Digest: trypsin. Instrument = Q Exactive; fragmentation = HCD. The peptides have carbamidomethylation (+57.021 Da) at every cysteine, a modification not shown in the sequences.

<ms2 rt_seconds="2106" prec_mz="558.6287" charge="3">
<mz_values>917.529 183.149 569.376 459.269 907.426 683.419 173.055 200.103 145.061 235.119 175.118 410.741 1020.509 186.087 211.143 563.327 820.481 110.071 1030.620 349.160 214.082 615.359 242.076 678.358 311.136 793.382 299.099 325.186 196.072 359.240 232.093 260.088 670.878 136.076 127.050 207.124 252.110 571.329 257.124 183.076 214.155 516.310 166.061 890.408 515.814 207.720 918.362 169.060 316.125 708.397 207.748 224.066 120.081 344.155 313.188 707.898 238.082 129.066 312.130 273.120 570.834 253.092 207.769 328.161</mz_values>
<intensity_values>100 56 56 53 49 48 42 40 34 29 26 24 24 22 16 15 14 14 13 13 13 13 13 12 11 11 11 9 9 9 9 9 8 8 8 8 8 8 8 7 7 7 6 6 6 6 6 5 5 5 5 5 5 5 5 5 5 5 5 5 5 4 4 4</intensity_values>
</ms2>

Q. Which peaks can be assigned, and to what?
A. {"175.118": "y1+", "359.240": "y3+", "569.376": "y5+", "683.419": "y6+", "820.481": "y7+", "410.741": "y7++", "917.529": "y8+", "459.269": "y8++", "1030.620": "y9+", "515.814": "y9++", "615.359": "y11++", "707.898": "y13++", "173.055": "b2+", "260.088": "b3+", "571.329": "y10-NH3++", "670.878": "y12-NH3++", "242.076": "b3-H2O+", "299.099": "b4-H2O+", "145.061": "a2+", "232.093": "a3+", "183.149": "int(LP-CO)", "186.087": "int(GQ)", "200.103": "int(QA)", "207.124": "int(PH-CO)", "211.143": "int(LP)", "235.119": "int(PH)", "252.110": "int(HN)", "257.124": "int(GQA)", "273.120": "int(SGQ)", "313.188": "int(AQL)", "325.186": "int(NPL)", "328.161": "int(QAQ)", "344.155": "int(SGQA)", "349.160": "int(PHN)", "110.071": "imm H", "708.397": "y13++ iso1"}

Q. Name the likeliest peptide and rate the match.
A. DGSGQAQLPHNPLLAR (firm)

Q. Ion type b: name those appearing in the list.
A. b2 and b3.